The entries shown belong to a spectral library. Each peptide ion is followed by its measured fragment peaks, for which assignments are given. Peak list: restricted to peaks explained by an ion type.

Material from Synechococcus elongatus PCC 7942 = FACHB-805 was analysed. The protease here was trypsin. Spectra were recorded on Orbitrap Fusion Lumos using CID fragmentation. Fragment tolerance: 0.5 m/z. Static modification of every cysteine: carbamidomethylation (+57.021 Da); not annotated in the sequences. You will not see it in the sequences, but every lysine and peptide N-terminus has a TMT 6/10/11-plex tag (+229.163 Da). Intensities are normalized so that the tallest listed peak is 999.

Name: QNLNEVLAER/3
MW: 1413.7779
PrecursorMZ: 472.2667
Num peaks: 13
175.09 139 y1
358.27 230 b1
375.28 175 y3
414.82 257 b5^2+
444.36 414 a2
454.33 999 b2-H2O
488.33 321 y4
557.39 93 a3
585.41 61 b3
587.42 125 y5
716.47 53 y6
828.51 107 b5
830.48 65 y7
Certainty: 99%

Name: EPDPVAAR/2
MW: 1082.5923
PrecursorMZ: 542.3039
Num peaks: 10
331.22 32 a1
359.25 127 b1
360.27 17 b1 isotope
513.34 999 y5
514.33 264 y5 isotope
571.33 887 b3
572.32 219 b3 isotope
725.41 83 y7
726.42 34 y7 isotope
909.47 21 b7
Certainty: 99%

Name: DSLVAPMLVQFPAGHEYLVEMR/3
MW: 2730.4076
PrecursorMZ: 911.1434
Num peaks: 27
534.43 94 y4
644.46 342 b4
645.41 109 b4 isotope
651.55 508 y11^2+
715.58 882 b5
716.54 441 b5 isotope
725.14 315 y12^2+
810.47 173 y6
838.47 122 y14^2+
939.63 115 y7
943.59 379 b7
944.60 193 b7 isotope
1009.28 96 y17^2+
1056.66 269 b8
1057.72 171 b8 isotope
1076.56 164 y8
1077.58 122 y8 isotope
1155.71 194 b9
1156.69 175 b9 isotope
1213.95 281 b20^2+
1283.83 141 b10
1301.72 999 y11
1302.70 676 y11 isotope
1430.82 162 b11
1431.92 121 b11 isotope
1448.79 196 y12
1449.81 102 y12 isotope
Certainty: 99%

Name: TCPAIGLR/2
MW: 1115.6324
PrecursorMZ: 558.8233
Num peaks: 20
303.23 135 a1
328.29 233 y3-NH3
331.22 214 b1
345.29 231 y3
463.28 122 a2
491.29 326 b2
550.08 999 prec-H2O^2+
626.50 496 y6
627.54 134 y6 isotope
659.43 397 b4
660.46 101 b4 isotope
772.44 698 b5
773.48 294 b5 isotope
786.48 725 y7
787.49 299 y7 isotope
829.50 577 b6
830.54 213 b6 isotope
914.65 137 a7
942.56 372 b7
943.64 237 b7 isotope
Certainty: 99%

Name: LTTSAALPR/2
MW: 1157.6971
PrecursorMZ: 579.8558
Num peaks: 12
255.11 232 y2-NH3
315.34 212 a1
343.26 555 b1
571.07 999 prec-H2O^2+
614.37 276 y6
703.47 142 b5
715.57 239 y7
774.46 546 b6
816.51 617 y8
887.57 677 b7
888.59 147 b7 isotope
984.68 180 b8
Certainty: 99%